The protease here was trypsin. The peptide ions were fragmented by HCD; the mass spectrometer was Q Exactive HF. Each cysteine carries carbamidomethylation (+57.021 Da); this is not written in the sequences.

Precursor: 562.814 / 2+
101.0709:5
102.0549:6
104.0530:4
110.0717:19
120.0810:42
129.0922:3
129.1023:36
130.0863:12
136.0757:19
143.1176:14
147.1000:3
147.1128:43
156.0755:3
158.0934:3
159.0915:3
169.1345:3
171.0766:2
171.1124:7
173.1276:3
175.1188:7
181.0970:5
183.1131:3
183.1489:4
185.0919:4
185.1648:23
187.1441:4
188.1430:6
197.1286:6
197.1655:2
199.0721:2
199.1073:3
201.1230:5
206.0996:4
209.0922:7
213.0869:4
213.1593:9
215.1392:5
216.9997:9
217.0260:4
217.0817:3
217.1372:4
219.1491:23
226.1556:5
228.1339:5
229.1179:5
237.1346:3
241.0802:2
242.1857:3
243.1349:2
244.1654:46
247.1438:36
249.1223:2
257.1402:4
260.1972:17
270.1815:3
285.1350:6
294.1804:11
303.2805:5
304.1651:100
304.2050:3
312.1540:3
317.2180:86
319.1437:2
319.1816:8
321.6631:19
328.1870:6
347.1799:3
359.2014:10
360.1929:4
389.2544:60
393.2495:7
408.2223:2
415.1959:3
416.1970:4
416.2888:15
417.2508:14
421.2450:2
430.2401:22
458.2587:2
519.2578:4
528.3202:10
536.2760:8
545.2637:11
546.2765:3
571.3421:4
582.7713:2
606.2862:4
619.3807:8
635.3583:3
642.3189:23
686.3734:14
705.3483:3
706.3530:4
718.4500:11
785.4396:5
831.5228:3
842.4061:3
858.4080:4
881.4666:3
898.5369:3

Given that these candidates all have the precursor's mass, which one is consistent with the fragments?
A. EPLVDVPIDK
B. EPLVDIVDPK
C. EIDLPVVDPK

Option B. b and y ions matched: 5 for A, 8 for B and 5 for C.

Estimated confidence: 99%
Marked peaks:
147.1128	y1
244.1654	y2
458.2587	y4
571.3421	y5
686.3734	y6
785.4396	y7
898.5369	y8
881.4666	b8
129.1023	y1-H2O
130.0863	y1-NH3
226.1556	y2-H2O
209.0922	b2-H2O
421.2450	b4-H2O
536.2760	b5-H2O
102.0549	a1
199.1073	a2